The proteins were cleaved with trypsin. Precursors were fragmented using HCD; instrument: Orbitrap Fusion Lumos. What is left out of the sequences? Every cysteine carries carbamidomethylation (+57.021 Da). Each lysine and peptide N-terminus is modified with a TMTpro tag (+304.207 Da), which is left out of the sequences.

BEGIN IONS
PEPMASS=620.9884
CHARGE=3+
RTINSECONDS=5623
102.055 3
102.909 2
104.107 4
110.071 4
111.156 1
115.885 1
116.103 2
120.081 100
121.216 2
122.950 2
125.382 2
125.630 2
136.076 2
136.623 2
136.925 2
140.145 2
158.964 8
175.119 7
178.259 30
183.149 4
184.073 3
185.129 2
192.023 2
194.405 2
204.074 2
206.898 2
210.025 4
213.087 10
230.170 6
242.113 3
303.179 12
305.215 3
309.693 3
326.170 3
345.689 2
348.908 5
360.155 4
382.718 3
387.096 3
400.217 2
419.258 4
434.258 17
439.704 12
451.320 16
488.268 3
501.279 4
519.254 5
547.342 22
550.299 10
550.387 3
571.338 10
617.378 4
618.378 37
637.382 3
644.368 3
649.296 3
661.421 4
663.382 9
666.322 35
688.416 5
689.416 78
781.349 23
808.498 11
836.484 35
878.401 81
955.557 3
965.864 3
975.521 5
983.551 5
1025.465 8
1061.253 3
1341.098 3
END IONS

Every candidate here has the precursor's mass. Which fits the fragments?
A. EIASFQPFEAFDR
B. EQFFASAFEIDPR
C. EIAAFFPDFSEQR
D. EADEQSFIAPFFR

Option C, EIAAFFPDFSEQR. b and y ions matched in the spectrum: 4 for A, 2 for B, 14 for C and 2 for D.

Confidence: 0.99
What each peak is:
y1	175.119
y2	303.179
y4	519.254
y5	666.322
y6	781.349
y7	878.401
y7++	439.704
y8	1025.465
b1	434.258
b2	547.342
b3	618.378
b4	689.416
b5	836.484
b6	983.551
y5-NH3	649.296
a4	661.421
a6	955.557
internal-IA	185.129
internal-PD	213.087
internal-FPD	360.155
E immonium	102.055
F immonium	120.081
tag ion	305.215